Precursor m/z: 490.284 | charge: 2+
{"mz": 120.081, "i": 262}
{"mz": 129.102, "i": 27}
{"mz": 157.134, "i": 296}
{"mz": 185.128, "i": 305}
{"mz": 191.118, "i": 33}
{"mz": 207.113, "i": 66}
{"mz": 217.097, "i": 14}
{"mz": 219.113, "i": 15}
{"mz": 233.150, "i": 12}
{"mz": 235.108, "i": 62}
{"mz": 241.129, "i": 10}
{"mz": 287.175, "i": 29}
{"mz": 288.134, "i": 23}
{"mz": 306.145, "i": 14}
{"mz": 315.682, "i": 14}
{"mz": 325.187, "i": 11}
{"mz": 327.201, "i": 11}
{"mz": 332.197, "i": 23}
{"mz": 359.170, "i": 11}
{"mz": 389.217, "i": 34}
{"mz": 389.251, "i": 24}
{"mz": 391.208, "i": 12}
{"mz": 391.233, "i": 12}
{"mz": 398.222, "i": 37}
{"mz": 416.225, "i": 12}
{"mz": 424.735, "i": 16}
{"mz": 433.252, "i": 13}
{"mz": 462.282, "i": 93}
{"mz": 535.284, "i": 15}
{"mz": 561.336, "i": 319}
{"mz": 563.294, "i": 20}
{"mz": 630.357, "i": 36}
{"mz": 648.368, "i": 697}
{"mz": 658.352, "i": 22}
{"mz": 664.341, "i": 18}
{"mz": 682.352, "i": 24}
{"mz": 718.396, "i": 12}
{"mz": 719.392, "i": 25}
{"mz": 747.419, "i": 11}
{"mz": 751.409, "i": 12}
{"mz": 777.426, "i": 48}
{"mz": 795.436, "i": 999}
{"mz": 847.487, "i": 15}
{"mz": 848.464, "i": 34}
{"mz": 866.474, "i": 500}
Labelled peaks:
120.081  immonium F
157.134  a2
185.128  b2
191.118  internal AF-28
207.113  internal FS-28
217.097  internal FS-18
219.113  internal AF
233.150  y2
235.108  internal FS
288.134  internal AFS-18
306.145  internal AFS
315.682  y6-18^2
332.197  b3
389.217  y7-18^2
389.251  y3
398.222  y7^2
416.225  b8-17^2
424.735  b8^2
561.336  y5
630.357  y6-18
648.368  y6
747.419  b7
777.426  y7-18
795.436  y7
848.464  b8
866.474  y8
Likeliest peptide: IAFSATRTI, 99%
Modified residues: none
Elemental formula: C44H74N12O13
Intensity explained: 91%
From protein: Complement C1q subcomponent subunit B (C1QB, P02746)
Location: 122-130
Order not fixed by the main ion series: A5-T6

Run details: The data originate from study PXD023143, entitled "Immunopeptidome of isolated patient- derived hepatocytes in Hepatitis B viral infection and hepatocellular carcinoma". Sample: Homo sapiens. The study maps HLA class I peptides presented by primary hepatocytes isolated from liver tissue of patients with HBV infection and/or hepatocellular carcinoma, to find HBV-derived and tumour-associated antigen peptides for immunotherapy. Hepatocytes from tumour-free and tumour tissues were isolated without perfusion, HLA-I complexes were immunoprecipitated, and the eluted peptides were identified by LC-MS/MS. Sample details: extract: HLA-I bound peptides (immunoprecipitation). Enzyme field: none; sample not digested. Spectra were recorded on Orbitrap Fusion Lumos using HCD fragmentation.